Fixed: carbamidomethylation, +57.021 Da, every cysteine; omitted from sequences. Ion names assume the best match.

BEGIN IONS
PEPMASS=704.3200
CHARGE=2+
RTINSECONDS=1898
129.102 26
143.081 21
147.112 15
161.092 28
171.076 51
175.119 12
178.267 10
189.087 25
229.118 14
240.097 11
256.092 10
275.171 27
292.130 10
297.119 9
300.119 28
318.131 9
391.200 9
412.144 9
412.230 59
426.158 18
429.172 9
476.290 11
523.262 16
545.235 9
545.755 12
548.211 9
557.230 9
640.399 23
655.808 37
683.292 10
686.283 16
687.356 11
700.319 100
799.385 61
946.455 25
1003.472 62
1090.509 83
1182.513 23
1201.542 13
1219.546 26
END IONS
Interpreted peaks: 147.112: y1, 275.171: y3, 412.230: y4, 700.319: y6, 799.385: y7, 946.455: y8, 1003.472: y9, 1090.509: y10, 545.755: y10^2, 1219.546: y11, 189.087: b2, 318.131: b3, 129.102: y1-H2O, 523.262: y5-NH3, 683.292: y6-NH3, 1201.542: y11-H2O, 171.076: b2-H2O, 300.119: b3-H2O, 161.092: a2, 292.130: internal SGF, 391.200: internal SGFV, 426.158: internal CQH
First choice: STESGFVCQHGAK - very strong
Modifications: only the fixed ones | Monoisotopic mass: 1406.6249 Da | Share of listed intensity explained: 74% | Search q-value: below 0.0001

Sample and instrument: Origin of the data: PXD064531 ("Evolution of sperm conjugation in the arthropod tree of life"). Sample conditions: organism: Cuerna striata; material: spermatostyles (pooled from several males); extract: SDS-PAGE gel slice, in-gel tryptic digest; fraction: gel slice 4. Cleavage enzyme: trypsin. Data acquired on Orbitrap Fusion Lumos.